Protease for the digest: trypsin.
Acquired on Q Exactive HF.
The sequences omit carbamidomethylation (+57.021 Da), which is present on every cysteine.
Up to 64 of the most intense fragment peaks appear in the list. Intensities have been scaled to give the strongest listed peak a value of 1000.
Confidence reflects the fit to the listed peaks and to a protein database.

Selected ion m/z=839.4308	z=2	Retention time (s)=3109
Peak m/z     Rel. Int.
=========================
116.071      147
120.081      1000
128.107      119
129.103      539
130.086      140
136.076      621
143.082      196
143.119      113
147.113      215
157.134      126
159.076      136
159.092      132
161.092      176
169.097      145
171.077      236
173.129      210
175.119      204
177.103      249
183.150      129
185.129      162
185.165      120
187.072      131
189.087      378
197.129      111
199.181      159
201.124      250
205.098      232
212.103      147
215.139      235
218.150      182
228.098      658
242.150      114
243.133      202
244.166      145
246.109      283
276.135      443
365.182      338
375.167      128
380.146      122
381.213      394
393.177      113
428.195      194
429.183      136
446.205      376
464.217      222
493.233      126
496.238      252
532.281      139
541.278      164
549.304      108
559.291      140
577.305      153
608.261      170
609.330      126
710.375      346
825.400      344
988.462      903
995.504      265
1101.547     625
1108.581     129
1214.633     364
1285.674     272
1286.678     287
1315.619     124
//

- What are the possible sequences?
  STGFALIYDTLDYAK (confidence 99%)

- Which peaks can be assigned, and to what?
  120.081: imm(F) | 129.103: y1-H2O | 130.086: y1-NH3 | 136.076: imm(Y) | 147.113: y1 | 157.134: internal-AL-CO | 159.076: internal-TG | 161.092: a2 | 171.077: b2-H2O | 177.103: internal-GF-CO | 185.129: internal-AL | 189.087: b2 | 197.129: internal-TL-H2O | 201.124: y2-NH3 | 205.098: internal-GF | 215.139: internal-TL | 218.150: y2 | 228.098: b3-H2O | 246.109: b3 | 276.135: internal-GFA | 365.182: a4 | 375.167: b4-H2O | 380.146: internal-YDT | 381.213: y3 | 393.177: b4 | 446.205: b5-H2O | 464.217: b5 | 493.233: internal-IYDT | 496.238: y4 | 549.304: a6 | 559.291: b6-H2O | 577.305: b6 | 609.330: y5 | 710.375: y6 | 825.400: y7 | 988.462: y8 | 1101.547: y9 | 1214.633: y10 | 1285.674: y11 | 1286.678: y11 iso1

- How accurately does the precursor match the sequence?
  Since the calculated m/z is 839.4222, the error works out to +10.3 ppm.

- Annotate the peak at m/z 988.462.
  The peak at m/z 988.462 is the ion y8, which here means the last 8 residues (YDTLDYAK), charge 1+.

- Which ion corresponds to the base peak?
  The peak at m/z 120.081 is the ion imm(F), which here means the immonium ion of phenylalanine.

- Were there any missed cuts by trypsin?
  It has none.